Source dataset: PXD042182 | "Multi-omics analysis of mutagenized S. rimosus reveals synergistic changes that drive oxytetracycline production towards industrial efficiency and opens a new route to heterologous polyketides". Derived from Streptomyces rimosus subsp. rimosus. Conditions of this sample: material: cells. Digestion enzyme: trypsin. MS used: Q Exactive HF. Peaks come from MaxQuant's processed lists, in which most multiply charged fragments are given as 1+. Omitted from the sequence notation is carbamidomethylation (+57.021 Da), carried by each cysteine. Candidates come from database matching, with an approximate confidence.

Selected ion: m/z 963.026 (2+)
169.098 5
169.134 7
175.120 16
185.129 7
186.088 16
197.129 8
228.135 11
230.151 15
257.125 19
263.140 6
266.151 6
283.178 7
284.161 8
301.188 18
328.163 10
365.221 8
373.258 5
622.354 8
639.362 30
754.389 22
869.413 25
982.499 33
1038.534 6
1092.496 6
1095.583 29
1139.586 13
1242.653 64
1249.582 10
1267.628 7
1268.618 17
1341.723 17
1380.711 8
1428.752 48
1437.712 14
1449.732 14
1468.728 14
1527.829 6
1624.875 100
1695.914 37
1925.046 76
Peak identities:
175.12: y1
373.26: y3
639.36: y5
754.39: y6
869.41: y7
982.50: y8
1095.58: y9
1242.65: y10
1341.72: y11
1428.75: y12
1527.83: y13
1624.88: y14
1695.91: y15
230.15: b2
301.19: b3
283.18: b3-H2O
284.16: b3-NH3
1925.05: prec
169.10: int. AP
169.13: int. PV-CO
197.13: int. PV
What it could be: {"TKAPVSVFLLDDHEVVR": "firm, 99%"}
Modifications: none | Molecular formula: C87H141N23O26 | Monoisotopic mass: 1924.0418 Da | Backbone bonds with an ion: 13 of 16 | Precursor neutral mass: 1924.037 Da | Residues the ladder does not order: T1-K2, H13-E14